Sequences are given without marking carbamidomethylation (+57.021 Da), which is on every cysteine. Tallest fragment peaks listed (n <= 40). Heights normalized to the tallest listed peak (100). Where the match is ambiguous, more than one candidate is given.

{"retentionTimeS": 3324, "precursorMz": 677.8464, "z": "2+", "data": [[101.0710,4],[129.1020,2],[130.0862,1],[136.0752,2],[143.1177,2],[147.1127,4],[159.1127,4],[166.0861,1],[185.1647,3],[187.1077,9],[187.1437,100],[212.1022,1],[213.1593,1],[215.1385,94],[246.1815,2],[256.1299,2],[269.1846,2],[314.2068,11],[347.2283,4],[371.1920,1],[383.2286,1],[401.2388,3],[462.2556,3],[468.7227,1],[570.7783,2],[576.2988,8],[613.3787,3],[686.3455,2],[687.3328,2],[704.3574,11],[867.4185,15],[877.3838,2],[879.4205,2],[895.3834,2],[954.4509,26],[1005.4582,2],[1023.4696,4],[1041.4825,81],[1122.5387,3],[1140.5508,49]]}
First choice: TLVSSYQNDTVK, 99%
Molecular formula: C58H95N15O22
Mass error: +0.5 ppm
Matched intensity: 96%
Bonds covered: 10 of 11
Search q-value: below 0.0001
Measured neutral mass: 1353.678 Da
Order taken from the database: T1-L2
Explained peaks:
m/z 101.0710: Imm-Q
m/z 129.1020: y1-H2O
m/z 130.0862: y1-NH3
m/z 136.0752: Imm-Y
m/z 147.1127: y1
m/z 159.1127: internal-VS-CO
m/z 185.1647: internal-LV-CO
m/z 187.1077: internal-VS
m/z 187.1437: a2
m/z 213.1593: internal-LV
m/z 215.1385: b2
m/z 246.1815: y2
m/z 314.2068: b3
m/z 347.2283: y3
m/z 383.2286: b4-H2O
m/z 401.2388: b4
m/z 462.2556: y4
m/z 468.7227: y8-H2O++
m/z 570.7783: y10++
m/z 576.2988: y5
m/z 686.3455: y6-H2O
m/z 687.3328: y6-NH3
m/z 704.3574: y6
m/z 867.4185: y7
m/z 954.4509: y8
m/z 1023.4696: y9-H2O
m/z 1041.4825: y9
m/z 1122.5387: y10-H2O
m/z 1140.5508: y10

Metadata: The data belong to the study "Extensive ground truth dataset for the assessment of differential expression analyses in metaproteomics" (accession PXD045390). The protease here was trypsin. Instrument = Orbitrap Exploris 480; fragmentation = HCD.